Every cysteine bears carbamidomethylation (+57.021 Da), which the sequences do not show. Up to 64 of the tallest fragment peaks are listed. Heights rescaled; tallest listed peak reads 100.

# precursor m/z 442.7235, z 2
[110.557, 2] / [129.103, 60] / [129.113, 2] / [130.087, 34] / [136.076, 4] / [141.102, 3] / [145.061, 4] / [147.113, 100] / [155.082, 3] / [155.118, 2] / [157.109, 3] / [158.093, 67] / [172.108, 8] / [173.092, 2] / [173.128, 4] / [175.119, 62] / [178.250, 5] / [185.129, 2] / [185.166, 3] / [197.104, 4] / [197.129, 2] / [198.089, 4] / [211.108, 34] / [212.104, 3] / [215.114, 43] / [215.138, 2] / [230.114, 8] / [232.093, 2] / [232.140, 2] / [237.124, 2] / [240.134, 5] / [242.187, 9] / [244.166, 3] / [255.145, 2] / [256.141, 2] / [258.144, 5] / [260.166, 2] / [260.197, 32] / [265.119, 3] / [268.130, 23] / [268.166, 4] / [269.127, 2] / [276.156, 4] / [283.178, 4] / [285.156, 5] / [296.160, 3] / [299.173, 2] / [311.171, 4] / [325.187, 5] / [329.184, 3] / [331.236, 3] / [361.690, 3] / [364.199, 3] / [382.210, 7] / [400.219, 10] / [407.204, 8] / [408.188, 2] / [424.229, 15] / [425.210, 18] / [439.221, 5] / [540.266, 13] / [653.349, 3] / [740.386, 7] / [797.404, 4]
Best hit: SGSITYEK, probability 99%
Mods: none; Intensity explained: 36%; Protein: FAD-dependent pyridine nucleotide-disulfide oxidoreductase (Moth_1431, Q2RIJ6); Location: 93-100; Taxon: Moorella thermoacetica; Residues whose order the peaks leave open: none
Fragment annotation: 129.103 (y1-H2O); 130.087 (y1-NH3); 136.076 (imm. Y); 145.061 (b2); 147.113 (y1); 232.093 (b3); 258.144 (y2-H2O); 276.156 (y2); 361.690 (y6-H2O 2+); 439.221 (y3); 540.266 (y4); 653.349 (y5); 740.386 (y6); 797.404 (y7)

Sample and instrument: Sampled organism(s): Moorella thermoacetica ATCC 39073. Conditions of this sample: strain: ATCC 39073. Digestion of the proteins employed trypsin. Fragmentation by HCD; spectra measured on Orbitrap Fusion Lumos.